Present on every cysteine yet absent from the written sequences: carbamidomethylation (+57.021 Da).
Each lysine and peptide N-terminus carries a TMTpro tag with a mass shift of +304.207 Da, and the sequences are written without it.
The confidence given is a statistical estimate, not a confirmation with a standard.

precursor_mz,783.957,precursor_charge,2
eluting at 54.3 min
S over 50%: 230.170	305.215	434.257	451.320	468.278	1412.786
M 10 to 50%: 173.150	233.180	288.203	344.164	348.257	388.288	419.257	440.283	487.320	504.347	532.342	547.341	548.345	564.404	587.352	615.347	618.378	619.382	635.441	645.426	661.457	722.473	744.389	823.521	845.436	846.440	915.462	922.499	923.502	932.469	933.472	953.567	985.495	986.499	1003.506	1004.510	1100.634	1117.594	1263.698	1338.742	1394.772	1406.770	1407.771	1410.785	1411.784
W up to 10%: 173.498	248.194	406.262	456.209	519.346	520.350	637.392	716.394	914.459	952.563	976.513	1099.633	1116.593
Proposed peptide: YFETSALK
Confidence: almost certain, 99%
Mods: only the fixed ones; Molecular formula: C61[13C]14H117N11[15N]4O20; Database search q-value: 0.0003; From protein: Microtubule-associated protein 2 (Map2, P15146); Position in protein: 572-579; Observed mass: 1565.899 Da
Peak assignments:
m/z 451.320: y1
m/z 564.404: y2
m/z 635.441: y3
m/z 722.473: y4
m/z 823.521: y5
m/z 952.563: y6
m/z 1099.633: y7
m/z 468.278: b1
m/z 615.347: b2
m/z 744.389: b3
m/z 845.436: b4
m/z 932.469: b5
m/z 1003.506: b6
m/z 1116.593: b7
m/z 914.459: b5-18
m/z 985.495: b6-18
m/z 440.283: a1
m/z 587.352: a2
m/z 716.394: a3
m/z 305.215: whole tag
m/z 846.440: b4 iso1

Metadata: Biological source: Rattus norvegicus. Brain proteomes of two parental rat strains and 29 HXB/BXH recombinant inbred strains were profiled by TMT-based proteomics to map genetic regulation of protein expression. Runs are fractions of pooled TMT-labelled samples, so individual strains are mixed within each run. Enzyme used for proteolysis: trypsin. MS instrument: Orbitrap Fusion | fragmentation: HCD.